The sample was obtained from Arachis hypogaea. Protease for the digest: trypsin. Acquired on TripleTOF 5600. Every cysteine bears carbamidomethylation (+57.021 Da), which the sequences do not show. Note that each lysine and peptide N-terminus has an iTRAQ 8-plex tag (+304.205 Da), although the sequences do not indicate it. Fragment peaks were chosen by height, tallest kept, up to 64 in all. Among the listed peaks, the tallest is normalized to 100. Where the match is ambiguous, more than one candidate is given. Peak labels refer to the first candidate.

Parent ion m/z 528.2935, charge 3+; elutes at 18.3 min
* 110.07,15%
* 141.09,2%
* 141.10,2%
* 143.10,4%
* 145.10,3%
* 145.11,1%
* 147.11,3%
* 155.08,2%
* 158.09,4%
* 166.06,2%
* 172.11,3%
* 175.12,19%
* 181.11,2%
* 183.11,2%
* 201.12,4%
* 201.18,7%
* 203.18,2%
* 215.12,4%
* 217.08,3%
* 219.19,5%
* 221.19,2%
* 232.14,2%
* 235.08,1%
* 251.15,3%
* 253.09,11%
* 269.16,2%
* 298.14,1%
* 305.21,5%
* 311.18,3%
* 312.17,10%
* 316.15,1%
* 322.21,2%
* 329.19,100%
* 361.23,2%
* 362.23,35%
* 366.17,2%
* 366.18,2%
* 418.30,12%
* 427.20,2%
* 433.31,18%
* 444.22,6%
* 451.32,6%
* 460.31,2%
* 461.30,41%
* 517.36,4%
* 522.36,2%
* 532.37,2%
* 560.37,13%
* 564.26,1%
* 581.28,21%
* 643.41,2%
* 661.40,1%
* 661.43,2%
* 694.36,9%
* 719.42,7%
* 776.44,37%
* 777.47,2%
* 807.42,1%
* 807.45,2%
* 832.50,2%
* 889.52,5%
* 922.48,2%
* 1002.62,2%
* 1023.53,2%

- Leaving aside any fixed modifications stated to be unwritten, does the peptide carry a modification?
  None.

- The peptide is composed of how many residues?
  It contains 12 residues.

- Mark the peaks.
  y1 = 175.12, y2 = 232.14, y3 = 329.19, y4 = 444.22, y5 = 581.28, y6 = 694.36, y7 = 807.45, y8 = 922.48, y9 = 1023.53, b1 = 362.23, b2 = 461.30, b3 = 560.37, b4 = 661.43, b5 = 776.44, b6 = 889.52, b7 = 1002.62, y1-NH3 = 158.09, y2-NH3 = 215.12, y3-H2O = 311.18, y3-NH3 = 312.17, y4-NH3 = 427.20, y5-NH3 = 564.26, b4-H2O = 643.41, a2 = 433.31, a3 = 532.37, internal PG = 155.08, internal VT-H2O = 183.11, internal VT = 201.12, internal TD = 217.08, internal IH = 251.15, internal HD = 253.09, internal VTD-H2O = 298.14, internal VTD = 316.15, immonium H = 110.07, tag ion = 305.21

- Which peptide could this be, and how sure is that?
  GVVTDIIHDPGR
Certainty: secure, 99%

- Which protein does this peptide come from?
  BHLH domain-containing protein (Ahy_A07g037327, A0A445CIG2), residues 451 to 462 (shared; other genes: 1).